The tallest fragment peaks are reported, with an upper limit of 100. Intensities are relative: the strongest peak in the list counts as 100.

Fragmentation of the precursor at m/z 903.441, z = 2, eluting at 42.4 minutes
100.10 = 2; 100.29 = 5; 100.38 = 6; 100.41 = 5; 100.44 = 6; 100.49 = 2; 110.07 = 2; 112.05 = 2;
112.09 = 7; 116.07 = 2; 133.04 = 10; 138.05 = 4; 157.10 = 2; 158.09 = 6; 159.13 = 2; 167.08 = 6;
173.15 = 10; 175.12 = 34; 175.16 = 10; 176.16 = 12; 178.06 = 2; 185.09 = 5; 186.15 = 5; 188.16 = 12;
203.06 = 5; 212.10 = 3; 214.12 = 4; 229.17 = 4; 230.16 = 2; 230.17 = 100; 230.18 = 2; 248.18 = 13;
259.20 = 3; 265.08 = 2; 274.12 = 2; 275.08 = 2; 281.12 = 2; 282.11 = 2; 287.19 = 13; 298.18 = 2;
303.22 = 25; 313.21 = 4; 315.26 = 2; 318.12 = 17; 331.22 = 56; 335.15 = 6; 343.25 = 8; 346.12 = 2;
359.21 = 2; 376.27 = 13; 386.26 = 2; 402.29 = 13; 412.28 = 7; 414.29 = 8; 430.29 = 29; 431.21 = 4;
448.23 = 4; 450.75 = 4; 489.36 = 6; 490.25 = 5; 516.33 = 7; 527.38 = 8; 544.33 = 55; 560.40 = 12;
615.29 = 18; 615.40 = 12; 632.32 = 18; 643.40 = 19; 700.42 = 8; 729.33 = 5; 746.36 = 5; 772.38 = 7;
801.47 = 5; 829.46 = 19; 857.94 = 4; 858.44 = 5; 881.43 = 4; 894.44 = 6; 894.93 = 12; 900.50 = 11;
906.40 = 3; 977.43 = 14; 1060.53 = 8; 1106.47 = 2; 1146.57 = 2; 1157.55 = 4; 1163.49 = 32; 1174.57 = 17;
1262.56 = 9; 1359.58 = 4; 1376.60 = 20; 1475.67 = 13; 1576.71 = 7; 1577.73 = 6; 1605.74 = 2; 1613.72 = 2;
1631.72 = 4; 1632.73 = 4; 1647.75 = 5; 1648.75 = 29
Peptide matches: {"[TMT6plex]-TVNVGEAC[Carbamidomethyl]NPSLC[Carbamidomethyl]R": "99%"}
Mods: a TMT 6/10/11-plex tag on the N-terminus, carbamidomethylation on C8 and carbamidomethylation on C13
Calculated mass: 1804.8763 Da
Intensity explained: 70%
Backbone bonds with an ion: 12 of 13
From protein: Filamin A (flna, I3KN85)
Protein positions: 471-484
Termini: one end was not made by the enzyme
Peak identities:
* 112.09 = R-NH3 immonium
* 133.04 = C(cam) immonium
* 157.10 = internal-VG
* 158.09 = y1-NH3
* 167.08 = internal-PS-H2O
* 175.12 = y1
* 185.09 = internal-PS
* 212.10 = internal-NP
* 214.12 = internal-VN
* 230.17 = tag ion
* 274.12 = internal-LC[Carbamidomethyl]
* 275.08 = internal-C[Carbamidomethyl]N
* 298.18 = internal-PSL
* 303.22 = a1
* 318.12 = y2-NH3
* 331.22 = b1
* 335.15 = y2
* 346.12 = internal-AC[Carbamidomethyl]N
* 402.29 = a2
* 412.28 = b2-H2O
* 430.29 = b2
* 431.21 = y3-NH3
* 448.23 = y3
* 516.33 = a3
* 544.33 = b3
* 615.29 = y5-NH3
* 615.40 = a4
* 632.32 = y5
* 643.40 = b4
* 700.42 = b5
* 729.33 = y6-NH3
* 746.36 = y6
* 801.47 = a6
* 829.46 = b6
* 894.44 = precursor-H2O++
* 894.93 = precursor-NH3++
* 900.50 = b7
* 906.40 = y7
* 977.43 = y8
* 1060.53 = b8
* 1106.47 = y9
* 1146.57 = a9
* 1157.55 = b9-NH3
* 1163.49 = y10
* 1174.57 = b9
* 1262.56 = y11
* 1359.58 = y12-NH3
* 1376.60 = y12
* 1475.67 = y13

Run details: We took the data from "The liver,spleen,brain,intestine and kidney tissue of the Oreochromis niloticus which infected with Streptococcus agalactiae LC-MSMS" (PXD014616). Sample: Oreochromis niloticus niloticus. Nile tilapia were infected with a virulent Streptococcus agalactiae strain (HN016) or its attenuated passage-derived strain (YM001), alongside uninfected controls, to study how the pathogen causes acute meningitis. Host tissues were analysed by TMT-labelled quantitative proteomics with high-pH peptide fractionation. Conditions of this sample: fraction: 10. Peptides were generated by digestion with trypsin. For these measurements the instrument was Q Exactive and fragmentation was done by HCD.